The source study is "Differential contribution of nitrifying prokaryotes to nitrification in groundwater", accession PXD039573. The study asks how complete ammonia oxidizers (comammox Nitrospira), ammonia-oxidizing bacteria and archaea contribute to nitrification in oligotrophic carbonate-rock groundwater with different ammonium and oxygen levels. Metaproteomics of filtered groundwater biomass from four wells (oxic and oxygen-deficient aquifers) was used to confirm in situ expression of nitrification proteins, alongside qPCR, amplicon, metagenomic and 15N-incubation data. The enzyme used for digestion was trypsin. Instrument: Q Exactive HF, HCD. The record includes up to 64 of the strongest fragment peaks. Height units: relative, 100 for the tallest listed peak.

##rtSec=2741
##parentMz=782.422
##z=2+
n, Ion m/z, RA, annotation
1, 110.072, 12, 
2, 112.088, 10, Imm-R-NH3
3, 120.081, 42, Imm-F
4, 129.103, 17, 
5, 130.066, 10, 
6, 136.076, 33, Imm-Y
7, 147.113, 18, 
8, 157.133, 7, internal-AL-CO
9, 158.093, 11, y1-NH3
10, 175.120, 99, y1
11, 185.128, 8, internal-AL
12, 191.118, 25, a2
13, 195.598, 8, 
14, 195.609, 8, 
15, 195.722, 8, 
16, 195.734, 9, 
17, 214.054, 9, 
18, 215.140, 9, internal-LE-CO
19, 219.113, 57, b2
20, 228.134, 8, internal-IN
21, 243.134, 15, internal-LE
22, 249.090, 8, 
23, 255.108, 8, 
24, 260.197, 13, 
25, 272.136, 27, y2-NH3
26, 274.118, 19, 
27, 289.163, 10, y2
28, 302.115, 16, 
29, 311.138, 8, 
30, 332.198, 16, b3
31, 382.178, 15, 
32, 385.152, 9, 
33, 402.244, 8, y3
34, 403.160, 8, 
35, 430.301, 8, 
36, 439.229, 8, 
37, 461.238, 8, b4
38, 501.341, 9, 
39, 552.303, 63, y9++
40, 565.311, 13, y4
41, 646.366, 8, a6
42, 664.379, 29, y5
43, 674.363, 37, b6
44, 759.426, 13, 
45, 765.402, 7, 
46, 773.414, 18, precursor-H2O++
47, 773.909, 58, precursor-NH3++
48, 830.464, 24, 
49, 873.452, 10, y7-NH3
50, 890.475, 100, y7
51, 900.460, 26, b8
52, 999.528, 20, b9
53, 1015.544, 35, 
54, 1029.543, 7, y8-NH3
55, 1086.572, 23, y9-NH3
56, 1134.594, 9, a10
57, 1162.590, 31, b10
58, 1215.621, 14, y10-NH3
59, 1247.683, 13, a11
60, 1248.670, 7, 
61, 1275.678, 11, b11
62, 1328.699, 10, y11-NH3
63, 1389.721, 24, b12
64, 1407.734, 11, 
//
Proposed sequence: FALEGRPEVYINR - firm, 99%
Calculated mass: 1562.8205 Da | Bonds covered: 9 of 12 | Precursor neutral mass: 1562.829 Da | Residues whose order the peaks leave open: F1-A2, G5-R6, P7-E8